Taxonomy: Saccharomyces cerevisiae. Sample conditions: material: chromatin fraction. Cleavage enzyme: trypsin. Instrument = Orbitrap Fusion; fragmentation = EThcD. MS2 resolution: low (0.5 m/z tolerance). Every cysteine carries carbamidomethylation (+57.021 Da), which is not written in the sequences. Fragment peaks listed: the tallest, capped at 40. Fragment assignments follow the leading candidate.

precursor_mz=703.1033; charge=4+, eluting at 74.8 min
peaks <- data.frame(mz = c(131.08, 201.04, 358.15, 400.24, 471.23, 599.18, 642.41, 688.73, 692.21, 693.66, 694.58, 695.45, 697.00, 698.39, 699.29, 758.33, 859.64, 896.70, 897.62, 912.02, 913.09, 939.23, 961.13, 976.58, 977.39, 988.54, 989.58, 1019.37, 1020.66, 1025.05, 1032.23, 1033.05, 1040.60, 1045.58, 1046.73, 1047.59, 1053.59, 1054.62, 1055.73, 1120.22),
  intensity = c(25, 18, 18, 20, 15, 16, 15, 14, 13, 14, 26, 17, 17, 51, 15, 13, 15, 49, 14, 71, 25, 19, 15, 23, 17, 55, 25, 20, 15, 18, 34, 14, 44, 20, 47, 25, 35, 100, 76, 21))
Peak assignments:
1019.37	z9
912.02	z16^2+
976.58	z17^2+ +E
358.15	c3 +LLN
471.23	c4 +I
859.64	c7 +QIF
988.54	c8 +E
896.70	c15^2+
961.13	c16^2+ +E
1120.22	c19^2+ +ASC
131.08	c1 or z1
Possible sequences:
- LLNIQIFETIYHASMEASCELAQK	90%
Modified residues: only the fixed ones; Calculated mass: 2808.3826 Da; Precursor mass error: +0.5 ppm; Intensity explained: 30%; Cleavages seen: 7 of 23; From protein: Ribonucleoside-diphosphate reductase large chain 1 (RNR1, P21524); Organism: Saccharomyces cerevisiae; Precursor neutral mass: 2808.384 Da